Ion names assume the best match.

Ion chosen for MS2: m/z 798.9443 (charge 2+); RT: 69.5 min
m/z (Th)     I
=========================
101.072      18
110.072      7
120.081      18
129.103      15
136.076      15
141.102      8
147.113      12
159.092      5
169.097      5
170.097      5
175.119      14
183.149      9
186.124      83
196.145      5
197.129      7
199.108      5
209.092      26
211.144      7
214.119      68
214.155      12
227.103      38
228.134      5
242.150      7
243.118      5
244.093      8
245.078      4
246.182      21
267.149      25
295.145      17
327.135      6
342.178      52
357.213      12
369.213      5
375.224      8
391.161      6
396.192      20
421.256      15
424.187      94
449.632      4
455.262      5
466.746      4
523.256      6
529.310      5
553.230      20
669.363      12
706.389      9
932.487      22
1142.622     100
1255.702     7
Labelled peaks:
  175.119 y1 +R
  421.256 y3 +FV
  706.389 y6 +GID
  932.487 y8 +PE
  466.746 y8(2+)
  1142.622 y10 +PL
  1255.702 y11 +I
  214.119 b2 +(+57.02)-GV
  342.178 b3 +Q
  455.262 b4 +I
  186.124 a2
  183.149 int. IP-CO
  199.108 int. PE-CO
  209.092 int. PE-H2O
  211.144 int. IP
  214.155 int. QI-CO
  227.103 int. PE
  228.134 int. VQ
  242.150 int. QI
  101.072 Imm-Q
  120.081 Imm-F
Candidates, best first:
* (+57.02)-GVQIPLPEGIDFVR, 70%
* anything else, 30%
Precursor neutral mass: 1595.874 Da

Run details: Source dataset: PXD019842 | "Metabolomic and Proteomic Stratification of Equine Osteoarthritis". The sample derives from Equus caballus. Recorded for this sample: material: synovial fluid; extract: ProteoMiner depleted. The proteins had been digested by trypsin. The data come from Q Exactive.